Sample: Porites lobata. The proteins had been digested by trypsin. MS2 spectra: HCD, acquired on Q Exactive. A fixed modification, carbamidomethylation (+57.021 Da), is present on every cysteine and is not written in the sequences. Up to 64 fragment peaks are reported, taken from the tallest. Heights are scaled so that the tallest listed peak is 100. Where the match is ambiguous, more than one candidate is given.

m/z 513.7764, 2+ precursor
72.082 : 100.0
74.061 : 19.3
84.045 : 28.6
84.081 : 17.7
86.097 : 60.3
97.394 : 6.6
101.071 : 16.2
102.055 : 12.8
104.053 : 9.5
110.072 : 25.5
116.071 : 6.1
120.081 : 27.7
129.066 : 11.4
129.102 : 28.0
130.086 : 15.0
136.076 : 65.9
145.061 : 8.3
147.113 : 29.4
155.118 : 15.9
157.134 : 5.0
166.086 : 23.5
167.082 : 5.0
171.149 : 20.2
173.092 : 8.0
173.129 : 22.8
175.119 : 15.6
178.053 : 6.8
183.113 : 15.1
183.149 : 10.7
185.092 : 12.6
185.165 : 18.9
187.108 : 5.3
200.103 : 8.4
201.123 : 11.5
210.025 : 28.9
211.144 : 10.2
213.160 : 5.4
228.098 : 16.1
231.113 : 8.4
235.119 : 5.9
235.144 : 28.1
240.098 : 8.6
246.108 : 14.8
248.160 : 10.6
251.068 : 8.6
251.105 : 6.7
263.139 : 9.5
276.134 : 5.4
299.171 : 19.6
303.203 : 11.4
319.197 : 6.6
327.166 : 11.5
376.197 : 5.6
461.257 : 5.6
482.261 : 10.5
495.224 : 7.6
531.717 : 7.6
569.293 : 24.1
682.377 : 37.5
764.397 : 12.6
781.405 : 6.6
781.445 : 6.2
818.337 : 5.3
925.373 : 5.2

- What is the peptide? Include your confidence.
  SGTVISYATK
Match probability: 99%

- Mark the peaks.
  147.113 (y1) | 248.160 (y2) | 319.197 (y3) | 482.261 (y4) | 569.293 (y5) | 682.377 (y6) | 781.445 (y7) | 145.061 (b2) | 246.108 (b3) | 129.102 (y1-H2O) | 130.086 (y1-NH3) | 461.257 (y9-H2O 2+) | 228.098 (b3-H2O) | 327.166 (b4-H2O) | 173.092 (int(AT)) | 173.129 (int(TV-CO)) | 183.113 (int(TV-H2O)) | 185.165 (int(VI-CO)) | 201.123 (int(TV)) | 213.160 (int(VI)) | 251.105 (int(SY)) | 72.082 (immonium V) | 74.061 (immonium T) | 84.081 (immonium K-NH3) | 86.097 (immonium L/I) | 136.076 (immonium Y)

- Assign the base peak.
  The identity of the m/z 72.082 peak is immonium V: the immonium ion of valine.

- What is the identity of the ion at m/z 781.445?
  The peak at m/z 781.445 is y7: the last 7 residues (VISYATK), charge 1+.

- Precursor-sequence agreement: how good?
  By calculation the m/z is 513.7769, which means an error of -1.0 ppm.